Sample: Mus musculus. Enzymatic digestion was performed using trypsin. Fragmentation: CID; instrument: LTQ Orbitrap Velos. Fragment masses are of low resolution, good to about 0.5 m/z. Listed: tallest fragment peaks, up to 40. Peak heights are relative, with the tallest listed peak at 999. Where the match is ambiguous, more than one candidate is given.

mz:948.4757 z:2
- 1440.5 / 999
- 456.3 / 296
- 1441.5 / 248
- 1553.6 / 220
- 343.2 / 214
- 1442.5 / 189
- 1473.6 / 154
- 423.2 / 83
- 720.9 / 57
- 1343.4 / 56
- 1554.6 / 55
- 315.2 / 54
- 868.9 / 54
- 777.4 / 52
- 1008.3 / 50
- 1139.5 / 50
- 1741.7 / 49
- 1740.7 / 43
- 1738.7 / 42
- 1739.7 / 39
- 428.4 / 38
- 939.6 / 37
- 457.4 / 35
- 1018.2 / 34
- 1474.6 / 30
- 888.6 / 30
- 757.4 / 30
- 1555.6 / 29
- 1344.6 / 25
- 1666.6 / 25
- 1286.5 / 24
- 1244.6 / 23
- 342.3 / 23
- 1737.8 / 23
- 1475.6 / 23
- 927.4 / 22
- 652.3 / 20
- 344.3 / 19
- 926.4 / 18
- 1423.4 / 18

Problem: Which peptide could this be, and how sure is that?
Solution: [TMT6plex]-IIPGFMC[Nethylmaleimide]QGGDFTR
Match confidence: confident

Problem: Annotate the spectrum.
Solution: {"1440.5": "y12", "456.3": "b2", "1441.5": "y12 iso1", "1553.6": "y13", "343.2": "b1", "1473.6": "b11", "423.2": "y3", "720.9": "y12(2+)", "1343.4": "y11", "1554.6": "y13 iso1", "315.2": "a1", "777.4": "y13(2+)", "1008.3": "y8", "1139.5": "y9", "428.4": "a2", "939.6": "precursor-H2O(2+)", "457.4": "b2 iso1", "1474.6": "b11 iso1", "888.6": "b6", "757.4": "b5", "1344.6": "y11 iso1", "1286.5": "y10", "1244.6": "b8", "652.3": "y6", "1423.4": "y12-NH3"}

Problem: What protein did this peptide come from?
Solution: Peptidyl-prolyl cis-trans isomerase A (Ppia, P17742), residues 56 to 69.